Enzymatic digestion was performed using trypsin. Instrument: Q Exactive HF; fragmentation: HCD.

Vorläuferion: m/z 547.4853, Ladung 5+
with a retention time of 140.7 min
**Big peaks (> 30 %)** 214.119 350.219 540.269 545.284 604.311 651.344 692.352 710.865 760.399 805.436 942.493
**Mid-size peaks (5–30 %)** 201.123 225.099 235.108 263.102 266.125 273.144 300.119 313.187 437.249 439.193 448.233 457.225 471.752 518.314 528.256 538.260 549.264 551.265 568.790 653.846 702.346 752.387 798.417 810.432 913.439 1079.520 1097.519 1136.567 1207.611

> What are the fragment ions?
201.12 TV internal, 214.12 VN internal, 225.10 HS internal, 235.11 DF-CO internal, 263.10 DF internal, 266.13 AGH internal, 273.14 y4++, 313.19 VVN internal, 350.22 b3, 437.25 b4, 439.19 HSVD internal, 448.23 y3, 457.23 b8++, 471.75 y7++, 518.31 b5-H2O, 528.26 y4-NH3, 545.28 y4, 549.26 b10-H2O++, 568.79 y9++, 604.31 y10++, 651.34 b6, 653.85 y11++, 692.35 y5, 702.35 y12-NH3++, 710.87 y12++, 760.40 y13++, 798.42 b7, 805.44 y6, 913.44 b8, 942.49 y7, 1097.52 b10-H2O, 1136.57 y9, 1207.61 y10

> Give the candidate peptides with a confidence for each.
* IVHSVDFDTTVVNVAGHHLFPSWR (confidence 99%)

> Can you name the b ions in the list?
b3, b4, b6, b7 and b8.

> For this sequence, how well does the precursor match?
Calculated m/z 547.4837 implies an error of +2.8 ppm.

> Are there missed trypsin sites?
None.